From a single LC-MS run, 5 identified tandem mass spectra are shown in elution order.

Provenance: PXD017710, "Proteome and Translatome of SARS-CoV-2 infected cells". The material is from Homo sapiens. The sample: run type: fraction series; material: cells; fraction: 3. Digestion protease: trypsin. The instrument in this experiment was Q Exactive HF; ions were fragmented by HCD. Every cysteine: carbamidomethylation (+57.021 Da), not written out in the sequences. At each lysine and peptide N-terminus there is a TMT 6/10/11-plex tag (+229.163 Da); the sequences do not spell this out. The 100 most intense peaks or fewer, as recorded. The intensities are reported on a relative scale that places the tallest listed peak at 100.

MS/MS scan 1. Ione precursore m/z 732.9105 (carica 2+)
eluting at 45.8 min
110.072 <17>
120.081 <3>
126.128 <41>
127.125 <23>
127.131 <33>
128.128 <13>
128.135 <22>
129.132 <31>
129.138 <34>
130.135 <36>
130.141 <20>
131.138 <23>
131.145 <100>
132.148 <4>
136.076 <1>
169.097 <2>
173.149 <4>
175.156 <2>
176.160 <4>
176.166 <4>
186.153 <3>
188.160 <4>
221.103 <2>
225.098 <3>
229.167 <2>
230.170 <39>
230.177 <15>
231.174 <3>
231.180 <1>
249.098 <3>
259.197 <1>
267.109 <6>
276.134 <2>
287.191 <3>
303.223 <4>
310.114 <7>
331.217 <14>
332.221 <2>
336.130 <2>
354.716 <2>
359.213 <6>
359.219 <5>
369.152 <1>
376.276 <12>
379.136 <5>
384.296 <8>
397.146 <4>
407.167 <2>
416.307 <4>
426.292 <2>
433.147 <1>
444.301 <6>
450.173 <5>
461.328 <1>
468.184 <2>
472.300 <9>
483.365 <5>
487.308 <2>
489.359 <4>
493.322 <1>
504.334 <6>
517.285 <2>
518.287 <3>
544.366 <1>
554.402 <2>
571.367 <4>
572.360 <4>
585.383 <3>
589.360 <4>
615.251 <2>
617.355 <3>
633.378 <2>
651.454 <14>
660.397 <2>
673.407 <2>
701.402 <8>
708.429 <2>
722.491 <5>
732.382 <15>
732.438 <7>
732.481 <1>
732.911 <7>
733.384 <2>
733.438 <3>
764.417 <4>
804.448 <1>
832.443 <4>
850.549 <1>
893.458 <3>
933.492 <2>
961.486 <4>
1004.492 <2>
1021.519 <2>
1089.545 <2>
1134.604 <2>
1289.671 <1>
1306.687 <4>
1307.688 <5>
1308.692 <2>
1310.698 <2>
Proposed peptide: TIQEMQ(+0.98)QK
P(correct): 0.99
PTMs: deamidation on Q6; Mass error: +0.3 ppm
Interpreted peaks:
mz,ion
126.13,tag reporter
127.13,tag reporter
127.13,tag reporter
128.13,tag reporter
128.14,tag reporter
129.13,tag reporter
129.14,tag reporter
130.14,tag reporter
130.14,tag reporter
131.14,tag reporter
131.15,tag reporter
132.15,tag reporter iso1
230.17,intact tag
231.17,intact tag iso1
303.22,a1
331.22,b1
332.22,b1 iso1
376.28,y1
416.31,a2
426.29,b2-H2O
444.30,b2
487.31,y2-NH3
504.33,y2
544.37,a3
572.36,b3
633.38,y3
673.41,a4
701.40,b4
732.91,precursor^2+
764.42,y4
804.45,a5
832.44,b5
893.46,y5
933.49,a6
961.49,b6
1004.49,y6-NH3
1021.52,y6
1089.55,b7
1134.60,y7

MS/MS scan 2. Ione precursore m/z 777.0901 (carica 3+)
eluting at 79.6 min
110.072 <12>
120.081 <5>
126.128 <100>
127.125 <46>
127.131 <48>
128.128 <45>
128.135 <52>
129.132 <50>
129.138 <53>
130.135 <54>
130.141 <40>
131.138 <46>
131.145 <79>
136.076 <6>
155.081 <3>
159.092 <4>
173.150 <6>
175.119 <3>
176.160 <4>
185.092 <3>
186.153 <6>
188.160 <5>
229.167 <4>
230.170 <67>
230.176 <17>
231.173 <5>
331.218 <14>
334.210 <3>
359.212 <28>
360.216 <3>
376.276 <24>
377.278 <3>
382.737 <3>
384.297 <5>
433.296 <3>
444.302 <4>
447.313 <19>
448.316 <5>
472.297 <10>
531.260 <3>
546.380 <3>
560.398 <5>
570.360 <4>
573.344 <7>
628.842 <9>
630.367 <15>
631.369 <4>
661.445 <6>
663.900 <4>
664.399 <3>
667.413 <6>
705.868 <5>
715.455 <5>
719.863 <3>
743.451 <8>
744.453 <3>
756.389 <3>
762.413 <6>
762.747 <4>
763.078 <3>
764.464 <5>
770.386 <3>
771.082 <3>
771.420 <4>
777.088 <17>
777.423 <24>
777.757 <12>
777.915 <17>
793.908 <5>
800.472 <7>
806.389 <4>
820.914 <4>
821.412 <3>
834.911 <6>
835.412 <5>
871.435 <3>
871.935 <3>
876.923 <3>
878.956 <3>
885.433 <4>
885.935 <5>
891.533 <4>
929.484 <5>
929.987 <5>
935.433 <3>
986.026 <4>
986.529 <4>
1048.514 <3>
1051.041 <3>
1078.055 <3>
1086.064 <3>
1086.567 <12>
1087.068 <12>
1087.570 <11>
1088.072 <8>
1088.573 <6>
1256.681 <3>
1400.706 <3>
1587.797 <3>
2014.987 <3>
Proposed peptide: EITGIGPSTTTETETIAK and a sodium ion in place of a proton (+21.982 Da), position not fixed by the fragments
P(correct): 0.90
Interpreted peaks:
mz,ion
126.13,tag reporter
127.13,tag reporter
127.13,tag reporter
128.13,tag reporter
128.14,tag reporter
129.13,tag reporter
129.14,tag reporter
130.14,tag reporter
130.14,tag reporter
131.14,tag reporter
131.15,tag reporter
230.17,intact tag
231.17,intact tag iso1
331.22,a1
359.21,b1
360.22,b1 iso1
376.28,y1
377.28,y1 iso1
444.30,a2
447.31,y2
448.32,y2 iso1
472.30,b2
560.40,y3
573.34,b3
630.37,b4
631.37,b4 iso1
661.45,y4
715.46,a5
743.45,b5
744.45,b5 iso1
756.39,y12-H2O^2+
771.08,precursor-H2O^3+
771.42,precursor-H2O^3+ iso1
777.09,precursor^3+
777.42,precursor^3+ iso1
777.76,precursor^3+ iso2
793.91,y13^2+
800.47,b6
878.96,y15^2+
891.53,y6
929.48,y16^2+
929.99,y16^2+ iso1
986.03,y17^2+
986.53,y17^2+ iso1

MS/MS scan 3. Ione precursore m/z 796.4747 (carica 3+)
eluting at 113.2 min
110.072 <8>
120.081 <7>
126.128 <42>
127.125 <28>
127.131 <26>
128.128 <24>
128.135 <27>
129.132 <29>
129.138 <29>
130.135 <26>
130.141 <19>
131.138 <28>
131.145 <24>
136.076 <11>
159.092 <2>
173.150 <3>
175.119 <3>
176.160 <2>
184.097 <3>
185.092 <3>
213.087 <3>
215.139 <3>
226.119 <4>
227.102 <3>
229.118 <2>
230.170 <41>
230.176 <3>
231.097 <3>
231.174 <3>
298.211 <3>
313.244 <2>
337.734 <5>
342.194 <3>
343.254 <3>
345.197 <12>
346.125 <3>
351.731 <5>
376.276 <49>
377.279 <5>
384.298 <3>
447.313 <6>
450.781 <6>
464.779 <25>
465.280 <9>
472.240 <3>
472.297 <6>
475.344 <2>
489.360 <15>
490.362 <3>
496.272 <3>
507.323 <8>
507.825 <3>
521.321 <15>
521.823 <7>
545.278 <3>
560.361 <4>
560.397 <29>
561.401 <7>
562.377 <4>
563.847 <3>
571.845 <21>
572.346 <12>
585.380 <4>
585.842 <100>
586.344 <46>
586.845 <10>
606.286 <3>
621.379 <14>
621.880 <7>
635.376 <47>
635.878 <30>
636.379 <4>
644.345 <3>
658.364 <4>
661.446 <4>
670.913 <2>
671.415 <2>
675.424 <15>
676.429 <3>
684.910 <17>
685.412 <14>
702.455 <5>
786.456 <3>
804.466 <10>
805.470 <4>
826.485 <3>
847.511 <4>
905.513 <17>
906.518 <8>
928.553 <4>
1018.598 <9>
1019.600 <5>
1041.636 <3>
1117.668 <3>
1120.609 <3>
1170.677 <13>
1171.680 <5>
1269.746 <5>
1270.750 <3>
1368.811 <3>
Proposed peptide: DKPELEVVLTEDALK picked at isotope +1
P(correct): 0.99
PTMs: only the fixed ones
Interpreted peaks:
mz,ion
126.13,tag reporter
127.13,tag reporter
127.13,tag reporter
128.13,tag reporter
128.14,tag reporter
129.13,tag reporter
129.14,tag reporter
130.14,tag reporter
130.14,tag reporter
131.14,tag reporter
131.15,tag reporter
213.09,int TE-H2O
215.14,int LT
227.10,int PE
229.12,int EV
230.17,intact tag
231.10,int TE
231.17,intact tag iso1
345.20,b1
346.13,int TED
351.73,b2^2+
376.28,y1
377.28,y1 iso1
464.78,b4^2+
465.28,b4^2+ iso1
489.36,y2
490.36,y2 iso1
521.32,b5^2+
521.82,b5^2+ iso1
560.40,y3
561.40,y3 iso1
585.84,b6^2+
586.34,b6^2+ iso1
586.85,b6^2+ iso2
635.38,b7^2+
635.88,b7^2+ iso1
636.38,b7^2+ iso2
675.42,y4
676.43,y4 iso1
684.91,b8^2+
685.41,b8^2+ iso1
702.46,b2
786.46,y5-H2O
804.47,y5
805.47,y5 iso1
905.51,y6
906.52,y6 iso1
928.55,b4
1018.60,y7
1019.60,y7 iso1
1041.64,b5
1117.67,y8
1170.68,b6
1171.68,b6 iso1
1269.75,b7
1270.75,b7 iso1
1368.81,b8

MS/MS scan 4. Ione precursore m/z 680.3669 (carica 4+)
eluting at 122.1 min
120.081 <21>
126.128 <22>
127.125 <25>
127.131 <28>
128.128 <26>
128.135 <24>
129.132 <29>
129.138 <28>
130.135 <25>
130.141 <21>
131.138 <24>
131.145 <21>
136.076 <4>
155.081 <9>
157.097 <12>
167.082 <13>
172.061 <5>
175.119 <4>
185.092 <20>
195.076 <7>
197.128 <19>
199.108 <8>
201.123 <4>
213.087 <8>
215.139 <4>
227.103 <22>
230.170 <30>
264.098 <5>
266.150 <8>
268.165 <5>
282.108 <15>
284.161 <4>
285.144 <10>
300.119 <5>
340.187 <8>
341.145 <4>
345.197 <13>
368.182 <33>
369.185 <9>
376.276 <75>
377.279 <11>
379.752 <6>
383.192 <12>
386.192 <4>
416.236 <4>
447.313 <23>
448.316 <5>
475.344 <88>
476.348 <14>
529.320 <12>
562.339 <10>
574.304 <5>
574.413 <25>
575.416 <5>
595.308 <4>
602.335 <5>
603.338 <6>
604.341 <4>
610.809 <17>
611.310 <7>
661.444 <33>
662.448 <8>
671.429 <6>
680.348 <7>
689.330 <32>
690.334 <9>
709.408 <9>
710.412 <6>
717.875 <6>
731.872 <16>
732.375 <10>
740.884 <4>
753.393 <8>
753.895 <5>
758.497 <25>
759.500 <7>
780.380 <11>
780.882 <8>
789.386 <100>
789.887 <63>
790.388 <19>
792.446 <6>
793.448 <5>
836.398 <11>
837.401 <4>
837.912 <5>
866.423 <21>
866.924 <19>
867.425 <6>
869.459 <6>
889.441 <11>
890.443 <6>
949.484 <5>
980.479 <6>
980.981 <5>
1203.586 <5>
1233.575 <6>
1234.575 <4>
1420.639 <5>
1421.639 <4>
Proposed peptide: DTQDFIRDLEDPGIDPSVVK picked at isotope +1
P(correct): 0.99
PTMs: only the fixed ones
Interpreted peaks:
mz,ion
120.08,F immonium
126.13,tag reporter
127.13,tag reporter
127.13,tag reporter
128.13,tag reporter
128.14,tag reporter
129.13,tag reporter
129.14,tag reporter
130.14,tag reporter
130.14,tag reporter
131.14,tag reporter
131.15,tag reporter
155.08,int PG
157.10,int PS-CO
167.08,int PS-H2O
185.09,int PS
213.09,int DP
230.17,intact tag
266.15,int PSV-H2O
268.17,int PGI
282.11,int DPS-H2O
284.16,int PSV
300.12,int DPS
345.20,b1
376.28,y1
377.28,y1 iso1
379.75,y5^2+
383.19,int DPGI
475.34,y2
476.35,y2 iso1
574.30,b3
574.41,y3
575.42,y3 iso1
610.81,b8^2+
611.31,b8^2+ iso1
661.44,y4
662.45,y4 iso1
689.33,b4
690.33,b4 iso1
731.87,b10^2+
732.38,b10^2+ iso1
758.50,y5
759.50,y5 iso1
780.38,b11-H2O^2+
780.88,b11-H2O^2+ iso1
789.39,b11^2+
789.89,b11^2+ iso1
790.39,b11^2+ iso2
836.40,b5
837.40,b5 iso1
837.91,b12^2+
866.42,b13^2+
866.92,b13^2+ iso1
867.43,b13^2+ iso2
949.48,b6
980.48,b15^2+
980.98,b15^2+ iso1
1203.59,b8-NH3

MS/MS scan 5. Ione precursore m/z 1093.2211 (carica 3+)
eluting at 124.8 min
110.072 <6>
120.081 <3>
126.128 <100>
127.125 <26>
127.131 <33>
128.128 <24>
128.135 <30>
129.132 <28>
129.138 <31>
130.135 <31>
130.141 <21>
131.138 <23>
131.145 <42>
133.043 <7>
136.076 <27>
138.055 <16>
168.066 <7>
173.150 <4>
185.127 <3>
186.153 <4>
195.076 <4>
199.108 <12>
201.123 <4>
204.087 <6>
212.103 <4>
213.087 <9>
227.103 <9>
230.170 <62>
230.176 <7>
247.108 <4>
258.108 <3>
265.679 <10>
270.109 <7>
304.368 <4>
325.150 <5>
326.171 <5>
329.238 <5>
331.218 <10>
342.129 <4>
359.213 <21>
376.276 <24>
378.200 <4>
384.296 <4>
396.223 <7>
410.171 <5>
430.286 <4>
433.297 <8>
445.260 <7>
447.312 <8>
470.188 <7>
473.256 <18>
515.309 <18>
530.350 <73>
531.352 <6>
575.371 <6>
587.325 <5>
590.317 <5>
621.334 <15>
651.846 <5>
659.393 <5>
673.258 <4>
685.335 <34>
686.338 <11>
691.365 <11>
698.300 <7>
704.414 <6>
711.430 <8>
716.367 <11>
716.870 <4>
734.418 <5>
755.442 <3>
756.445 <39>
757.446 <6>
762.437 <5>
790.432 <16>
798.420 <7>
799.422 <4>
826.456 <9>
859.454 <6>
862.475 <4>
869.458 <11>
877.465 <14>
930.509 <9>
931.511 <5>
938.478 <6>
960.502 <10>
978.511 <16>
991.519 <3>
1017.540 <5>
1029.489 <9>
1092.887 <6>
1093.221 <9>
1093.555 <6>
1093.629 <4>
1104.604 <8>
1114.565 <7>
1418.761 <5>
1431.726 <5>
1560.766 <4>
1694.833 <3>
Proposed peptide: ENPDLACLQSIIFDEERSPEEQAK picked at isotope +1
P(correct): 0.98
PTMs: only the fixed ones
Interpreted peaks:
mz,ion
120.08,F immonium
126.13,tag reporter
127.13,tag reporter
127.13,tag reporter
128.13,tag reporter
128.14,tag reporter
129.13,tag reporter
129.14,tag reporter
130.14,tag reporter
130.14,tag reporter
131.14,tag reporter
131.15,tag reporter
133.04,C(cam) immonium
230.17,intact tag
326.17,int PDL
331.22,a1
359.21,b1
376.28,y1
430.29,y2-NH3
445.26,a2
447.31,y2
473.26,b2
575.37,y3
587.33,y8^2+
651.85,y9^2+
685.34,b4
686.34,b4 iso1
704.41,y4
716.37,y10^2+
716.87,y10^2+ iso1
798.42,b5
799.42,b5 iso1
869.46,b6
930.51,y6
931.51,y6 iso1
960.50,y14^2+
1017.54,y7
1029.49,b7
1092.89,precursor^3+
1093.22,precursor^3+ iso1
1093.56,precursor^3+ iso2
1431.73,y10